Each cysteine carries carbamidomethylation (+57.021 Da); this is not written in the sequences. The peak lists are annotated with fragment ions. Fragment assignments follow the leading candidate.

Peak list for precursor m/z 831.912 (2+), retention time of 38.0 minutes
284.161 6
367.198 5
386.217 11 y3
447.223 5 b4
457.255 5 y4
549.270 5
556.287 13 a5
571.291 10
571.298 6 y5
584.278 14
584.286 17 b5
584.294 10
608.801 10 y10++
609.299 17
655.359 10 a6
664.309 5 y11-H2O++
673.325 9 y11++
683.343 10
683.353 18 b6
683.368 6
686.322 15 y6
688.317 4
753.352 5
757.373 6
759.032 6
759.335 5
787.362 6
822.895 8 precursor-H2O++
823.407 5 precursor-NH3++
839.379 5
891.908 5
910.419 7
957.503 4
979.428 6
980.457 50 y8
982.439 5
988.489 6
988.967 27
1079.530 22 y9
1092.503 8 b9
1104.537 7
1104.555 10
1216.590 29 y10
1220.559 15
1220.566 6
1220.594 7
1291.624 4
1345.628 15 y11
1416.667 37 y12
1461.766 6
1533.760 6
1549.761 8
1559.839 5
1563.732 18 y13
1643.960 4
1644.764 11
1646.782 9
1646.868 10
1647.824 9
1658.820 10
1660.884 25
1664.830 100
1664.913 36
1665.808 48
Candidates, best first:
- VFAEHVFFDNAPNR - 0.99
Chemical formula: C77H107N21O21
Calculated monoisotopic mass: 1661.7950 Da
Cleavages seen: 10 of 13
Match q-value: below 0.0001
Source protein: T9SS C-terminal target domain-containing protein (D1632_13500, A0A3M7L785)
Location: 127-140
Measured neutral mass: 1661.809 Da

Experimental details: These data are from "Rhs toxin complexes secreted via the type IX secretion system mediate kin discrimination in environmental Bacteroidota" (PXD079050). The analysed material came from Chryseobacterium nematophagum. Sample conditions: material: culture supernatant (secreted proteins); time: overnight culture; extract: TCA precipitation. The digesting enzyme was trypsin. The spectra were recorded on timsTOF HT.